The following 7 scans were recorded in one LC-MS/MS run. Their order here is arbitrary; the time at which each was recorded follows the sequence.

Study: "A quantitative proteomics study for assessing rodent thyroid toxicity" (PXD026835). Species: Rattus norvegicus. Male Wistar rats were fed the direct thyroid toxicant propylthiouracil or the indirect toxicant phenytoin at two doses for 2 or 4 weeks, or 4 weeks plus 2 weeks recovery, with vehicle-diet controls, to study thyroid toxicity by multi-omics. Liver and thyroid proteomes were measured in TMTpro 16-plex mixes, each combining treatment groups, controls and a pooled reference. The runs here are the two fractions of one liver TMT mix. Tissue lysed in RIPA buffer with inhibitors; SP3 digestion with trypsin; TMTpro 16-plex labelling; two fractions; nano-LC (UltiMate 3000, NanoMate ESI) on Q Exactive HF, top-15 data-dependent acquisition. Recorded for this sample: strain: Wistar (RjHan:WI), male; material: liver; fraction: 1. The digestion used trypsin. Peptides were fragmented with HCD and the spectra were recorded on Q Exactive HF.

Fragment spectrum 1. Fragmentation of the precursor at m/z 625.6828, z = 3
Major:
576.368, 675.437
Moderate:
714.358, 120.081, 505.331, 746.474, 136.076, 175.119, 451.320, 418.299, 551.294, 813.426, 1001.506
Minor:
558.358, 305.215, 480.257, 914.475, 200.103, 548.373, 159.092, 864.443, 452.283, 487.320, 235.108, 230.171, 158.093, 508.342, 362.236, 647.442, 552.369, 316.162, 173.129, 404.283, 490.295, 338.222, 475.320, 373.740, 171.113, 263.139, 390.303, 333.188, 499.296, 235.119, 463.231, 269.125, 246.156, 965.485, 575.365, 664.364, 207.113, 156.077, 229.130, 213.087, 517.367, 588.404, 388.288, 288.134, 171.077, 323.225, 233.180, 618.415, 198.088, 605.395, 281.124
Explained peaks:
b3: 576.368
b4: 675.437
y6: 714.358
F immonium: 120.081
b2: 505.331
b5: 746.474
Y immonium: 136.076
y1: 175.119
b1: 418.299
y5: 551.294
y7: 813.426
y9: 1001.506
b3-H2O: 558.358
intact tag: 305.215
y4: 480.257
y8: 914.475
internal AQ: 200.103
a3: 548.373
b2-H2O: 487.320
internal YA: 235.108
y1-NH3: 158.093
a4: 647.442
y3-NH3: 316.162
internal AV: 171.113
internal VY: 263.139
a1: 390.303
y3: 333.188
y4-NH3: 463.231
y2: 246.156
internal YA-CO: 207.113
y2-NH3: 229.130
Suggested sequence: [TMTpro]-LSAVAQSTVYAFSAR
Assignment confidence: 0.99
Retention time: 93.3 min

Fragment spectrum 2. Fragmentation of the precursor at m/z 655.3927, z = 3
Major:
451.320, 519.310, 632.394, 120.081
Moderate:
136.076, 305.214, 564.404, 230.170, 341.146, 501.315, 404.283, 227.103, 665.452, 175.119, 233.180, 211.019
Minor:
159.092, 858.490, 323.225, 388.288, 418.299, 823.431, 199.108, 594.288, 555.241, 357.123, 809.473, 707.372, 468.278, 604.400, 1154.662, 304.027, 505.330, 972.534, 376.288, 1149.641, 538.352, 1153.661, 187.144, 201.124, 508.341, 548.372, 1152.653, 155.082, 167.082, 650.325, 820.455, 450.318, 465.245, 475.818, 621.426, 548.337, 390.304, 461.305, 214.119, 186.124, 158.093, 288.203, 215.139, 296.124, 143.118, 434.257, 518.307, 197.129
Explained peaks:
y1: 451.320
b2: 519.310
b3: 632.394
intact tag: 305.214
y2: 564.404
internal PEN: 341.146
b1: 404.283
y3: 665.452
b5: 858.490
internal PENVD: 555.241
a3: 604.400
b6: 972.534
a1: 376.288
Suggested sequence: [TMTpro]-VDIPENVDITLK[TMTpro]
Assignment confidence: 0.99
Retention time: 92.6 min

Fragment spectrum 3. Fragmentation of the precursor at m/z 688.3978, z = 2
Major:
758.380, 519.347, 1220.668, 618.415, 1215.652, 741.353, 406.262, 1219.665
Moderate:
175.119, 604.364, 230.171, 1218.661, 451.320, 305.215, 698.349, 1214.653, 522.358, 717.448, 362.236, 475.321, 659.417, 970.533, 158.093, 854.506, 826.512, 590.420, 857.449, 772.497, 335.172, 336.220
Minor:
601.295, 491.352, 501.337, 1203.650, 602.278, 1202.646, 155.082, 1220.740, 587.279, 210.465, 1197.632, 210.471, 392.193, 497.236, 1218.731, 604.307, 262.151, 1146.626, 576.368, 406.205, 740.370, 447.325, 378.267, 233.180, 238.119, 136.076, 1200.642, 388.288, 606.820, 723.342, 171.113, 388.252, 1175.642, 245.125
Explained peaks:
y8: 758.380
b2: 519.347
b3: 618.415
y8-NH3: 741.353
b1: 406.262
y1: 175.119
intact tag: 305.215
y10: 970.533
y1-NH3: 158.093
a3: 590.420
y9: 857.449
b5: 772.497
a2: 491.352
b2-H2O: 501.337
y6-NH3: 587.279
internal PGPTGS: 497.236
y6: 604.307
y2: 262.151
y4: 406.205
y8-H2O: 740.370
a1: 378.267
y2-NH3: 245.125
Suggested sequence: [TMTpro]-TLVPGPTGSSR
Assignment confidence: 0.99
Retention time: 46.8 min

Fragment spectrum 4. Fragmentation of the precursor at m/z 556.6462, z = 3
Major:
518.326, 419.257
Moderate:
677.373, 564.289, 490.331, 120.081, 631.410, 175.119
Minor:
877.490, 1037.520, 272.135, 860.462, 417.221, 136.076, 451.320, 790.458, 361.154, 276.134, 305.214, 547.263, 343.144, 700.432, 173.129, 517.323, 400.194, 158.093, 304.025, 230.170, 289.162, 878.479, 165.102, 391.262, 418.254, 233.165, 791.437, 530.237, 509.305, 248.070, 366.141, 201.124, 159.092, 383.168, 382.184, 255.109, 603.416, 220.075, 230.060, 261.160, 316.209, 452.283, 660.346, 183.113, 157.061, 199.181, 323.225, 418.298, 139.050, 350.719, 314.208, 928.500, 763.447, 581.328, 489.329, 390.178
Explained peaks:
b2: 518.326
b1: 419.257
y5: 677.373
y4: 564.289
a2: 490.331
F immonium: 120.081
b3: 631.410
y1: 175.119
y7: 877.490
y8: 1037.520
y2-NH3: 272.135
b5-H2O: 860.462
y3: 417.221
y6: 790.458
internal IC[Carbamidomethyl]S: 361.154
internal FQ: 276.134
intact tag: 305.214
y4-NH3: 547.263
internal IC[Carbamidomethyl]S-H2O: 343.144
internal SI-CO: 173.129
y3-NH3: 400.194
y1-NH3: 158.093
y2: 289.162
b5: 878.479
a1: 391.262
internal IF-CO: 233.165
b4: 791.437
internal C[Carbamidomethyl]S: 248.070
internal SI: 201.124
a3: 603.416
internal C[Carbamidomethyl]S-CO: 220.075
internal C[Carbamidomethyl]S-H2O: 230.060
internal IF: 261.160
y5-NH3: 660.346
internal SI-H2O: 183.113
internal SII: 314.208
a4: 763.447
internal FQN: 390.178
Suggested sequence: [TMTpro]-NVIC[Carbamidomethyl]SIIFQNR
Assignment confidence: 0.99
Retention time: 92.8 min

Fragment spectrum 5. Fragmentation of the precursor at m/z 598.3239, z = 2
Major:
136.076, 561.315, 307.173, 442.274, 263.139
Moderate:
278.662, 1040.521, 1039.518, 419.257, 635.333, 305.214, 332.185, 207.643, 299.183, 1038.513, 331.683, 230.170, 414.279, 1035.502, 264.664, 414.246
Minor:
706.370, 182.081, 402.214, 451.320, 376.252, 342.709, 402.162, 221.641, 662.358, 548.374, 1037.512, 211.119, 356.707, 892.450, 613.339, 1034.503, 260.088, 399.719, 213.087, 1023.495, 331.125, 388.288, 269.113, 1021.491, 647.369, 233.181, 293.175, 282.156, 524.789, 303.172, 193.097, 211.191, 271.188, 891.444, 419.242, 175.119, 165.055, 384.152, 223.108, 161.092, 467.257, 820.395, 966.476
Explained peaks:
y5: 561.315
y2: 263.139
b4: 635.333
intact tag: 305.214
b5: 706.370
y3-NH3: 402.214
b1: 376.252
y3: 419.242
b7++: 467.257
y8: 820.395
Suggested sequence: [TMTpro]-ASGDAARPF
Assignment confidence: 0.98
Retention time: 44.1 min

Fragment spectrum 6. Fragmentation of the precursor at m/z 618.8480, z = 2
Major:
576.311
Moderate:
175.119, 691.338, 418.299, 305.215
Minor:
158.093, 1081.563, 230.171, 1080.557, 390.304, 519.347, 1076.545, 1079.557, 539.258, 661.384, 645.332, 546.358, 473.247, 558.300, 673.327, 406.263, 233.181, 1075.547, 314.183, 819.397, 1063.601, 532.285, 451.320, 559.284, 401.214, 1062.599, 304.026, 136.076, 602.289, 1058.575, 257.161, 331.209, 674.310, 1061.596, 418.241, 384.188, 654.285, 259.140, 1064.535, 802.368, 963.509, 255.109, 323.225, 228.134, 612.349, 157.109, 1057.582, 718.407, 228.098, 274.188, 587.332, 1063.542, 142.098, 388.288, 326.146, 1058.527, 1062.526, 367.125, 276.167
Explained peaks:
y6: 576.311
y1: 175.119
y7: 691.338
b1: 418.299
intact tag: 305.215
y1-NH3: 158.093
a1: 390.304
b3: 661.384
b2: 546.358
y6-H2O: 558.300
y7-H2O: 673.327
y3-NH3: 314.183
y8: 819.397
y6-NH3: 559.284
y4-NH3: 401.214
y2-NH3: 257.161
y3: 331.209
y7-NH3: 674.310
y4: 418.241
y8-NH3: 802.368
b7: 963.509
y1-H2O: 157.109
b4: 718.407
y2: 274.188
Suggested sequence: [TMTpro]-IQN[Deamidated]GTSGVR
Assignment confidence: 0.99
Retention time: 37.4 min

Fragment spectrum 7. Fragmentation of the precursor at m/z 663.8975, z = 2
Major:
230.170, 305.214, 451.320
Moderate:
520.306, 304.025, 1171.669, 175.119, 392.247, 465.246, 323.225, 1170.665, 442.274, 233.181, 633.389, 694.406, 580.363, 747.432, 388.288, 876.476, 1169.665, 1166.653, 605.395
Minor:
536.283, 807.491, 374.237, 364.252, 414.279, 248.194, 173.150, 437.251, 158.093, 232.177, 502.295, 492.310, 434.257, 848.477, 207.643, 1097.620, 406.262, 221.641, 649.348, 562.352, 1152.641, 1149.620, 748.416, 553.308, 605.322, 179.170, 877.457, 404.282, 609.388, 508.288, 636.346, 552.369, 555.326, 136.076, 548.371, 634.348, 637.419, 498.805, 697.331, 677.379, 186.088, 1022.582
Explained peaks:
intact tag: 305.214
y1: 451.320
b1: 392.247
y2: 580.363
b5: 747.432
b6: 876.476
a1: 364.252
a6: 848.477
y2-H2O: 562.352
b4: 634.348
Suggested sequence: [TMTpro]-SNGAIQ[Deamidated]K[TMTpro]
Assignment confidence: 0.95
Retention time: 37.7 min